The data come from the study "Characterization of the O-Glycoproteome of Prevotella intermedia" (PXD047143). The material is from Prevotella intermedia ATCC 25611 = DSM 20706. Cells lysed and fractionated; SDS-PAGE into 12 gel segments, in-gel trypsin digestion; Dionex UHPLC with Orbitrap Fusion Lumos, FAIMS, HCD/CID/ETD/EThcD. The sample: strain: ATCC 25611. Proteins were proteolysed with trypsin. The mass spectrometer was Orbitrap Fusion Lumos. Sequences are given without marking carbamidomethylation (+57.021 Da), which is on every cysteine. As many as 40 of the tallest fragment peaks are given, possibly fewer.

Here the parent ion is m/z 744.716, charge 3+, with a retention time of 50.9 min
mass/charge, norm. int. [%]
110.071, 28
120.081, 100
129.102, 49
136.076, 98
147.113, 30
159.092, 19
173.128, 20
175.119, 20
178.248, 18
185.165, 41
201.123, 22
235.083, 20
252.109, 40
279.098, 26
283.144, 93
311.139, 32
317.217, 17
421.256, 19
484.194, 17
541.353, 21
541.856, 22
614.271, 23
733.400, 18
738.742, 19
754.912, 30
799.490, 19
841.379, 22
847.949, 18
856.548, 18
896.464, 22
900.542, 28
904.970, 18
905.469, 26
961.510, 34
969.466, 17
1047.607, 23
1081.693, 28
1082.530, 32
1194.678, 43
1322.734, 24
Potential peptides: {"FYIDNAWQFFTHKIVFR": "near certain"}
Calculated mass: 2231.1316 Da; Backbone bonds with an ion: 10 of 16; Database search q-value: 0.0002; Order not shown by the fragments: F1-Y2, D4-A6, H12-I14, V15-F16
Annotation: 175.119 = y1, 421.256 = y3, 799.490 = y6, 900.542 = y7, 1047.607 = y8, 1194.678 = y9, 1322.734 = y10, 754.912 = y11(2+), 904.970 = y14(2+), 961.510 = y15(2+), 311.139 = b2, 283.144 = a2, 110.071 = imm(H), 120.081 = imm(F), 136.076 = imm(Y), 159.092 = imm(W), 905.469 = y14(2+) isotope